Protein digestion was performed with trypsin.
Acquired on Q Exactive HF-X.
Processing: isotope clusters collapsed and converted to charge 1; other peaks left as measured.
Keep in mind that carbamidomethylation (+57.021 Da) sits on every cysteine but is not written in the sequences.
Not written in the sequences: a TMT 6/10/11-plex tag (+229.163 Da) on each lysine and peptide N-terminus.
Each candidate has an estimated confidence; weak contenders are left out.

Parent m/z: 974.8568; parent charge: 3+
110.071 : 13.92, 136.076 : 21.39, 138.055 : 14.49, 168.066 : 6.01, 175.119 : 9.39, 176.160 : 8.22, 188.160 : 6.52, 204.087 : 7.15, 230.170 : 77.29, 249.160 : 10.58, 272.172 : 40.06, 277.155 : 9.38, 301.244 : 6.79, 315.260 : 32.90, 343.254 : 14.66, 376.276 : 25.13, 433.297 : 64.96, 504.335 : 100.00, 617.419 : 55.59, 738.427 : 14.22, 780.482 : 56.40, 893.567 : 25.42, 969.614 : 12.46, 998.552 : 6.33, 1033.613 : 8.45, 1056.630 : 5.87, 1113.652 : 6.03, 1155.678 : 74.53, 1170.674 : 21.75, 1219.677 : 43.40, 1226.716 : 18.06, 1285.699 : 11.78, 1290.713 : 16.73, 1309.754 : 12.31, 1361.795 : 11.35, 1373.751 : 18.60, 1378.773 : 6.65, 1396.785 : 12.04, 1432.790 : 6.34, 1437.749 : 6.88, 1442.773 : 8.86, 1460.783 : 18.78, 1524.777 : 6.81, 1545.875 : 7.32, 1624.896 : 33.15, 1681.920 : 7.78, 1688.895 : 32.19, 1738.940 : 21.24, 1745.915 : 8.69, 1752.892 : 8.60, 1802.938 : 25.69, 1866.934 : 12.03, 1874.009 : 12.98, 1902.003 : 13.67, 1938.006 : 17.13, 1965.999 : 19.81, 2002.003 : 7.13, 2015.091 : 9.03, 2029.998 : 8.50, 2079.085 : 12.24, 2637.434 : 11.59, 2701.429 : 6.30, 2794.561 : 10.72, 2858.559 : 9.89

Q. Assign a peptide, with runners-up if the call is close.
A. IM(ox)KGEADAM(ox)SLDGGYLYIAGK [99%]

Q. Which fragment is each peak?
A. 376.276 [y(1)+]; 433.297 [y(2)+]; 504.335 [y(3)+]; 617.419 [y(4)+]; 780.482 [y(5)+]; 893.567 [y(6)+]; 1056.630 [y(7)+]; 1113.652 [y(8)+]; 1170.674 [y(9)+]; 1285.699 [y(10)+]; 343.254 [b(1)+]; 1033.613 [b(5)+]; 1219.677 [b(7)+]; 1290.713 [b(8)+]; 1437.749 [b(9)+]; 1524.777 [b(10)+]; 1752.892 [b(12)+]; 1866.934 [b(14)+]; 2029.998 [b(15)+]; 969.614 [b(5)-CH4SO+]; 1155.678 [b(7)-CH4SO+]; 1226.716 [b(8)-CH4SO+]; 1373.751 [b(9)-CH4SO+]; 1460.783 [b(10)-CH4SO+]; 1688.895 [b(12)-CH4SO+]; 1745.915 [b(13)-CH4SO+]; 1802.938 [b(14)-CH4SO+]; 1965.999 [b(15)-CH4SO+]; 2079.085 [b(16)-CH4SO+]; 315.260 [a(1)+]; 2002.003 [a(15)+]; 249.160 [int(YL-CO)]; 277.155 [int(YL)]; 136.076 [imm Y]; 230.170 [tag ion]

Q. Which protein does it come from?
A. Serotransferrin (TF, Q29443, Bos taurus), residues 403 to 423.

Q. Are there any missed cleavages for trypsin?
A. The count is 1, after K3.

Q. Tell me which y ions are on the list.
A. y1, y2, y3, y4, y5, y6, y7, y8, y9 and y10.

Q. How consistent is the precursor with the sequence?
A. The mass error is 0.0 ppm, as the calculated m/z is 974.8568.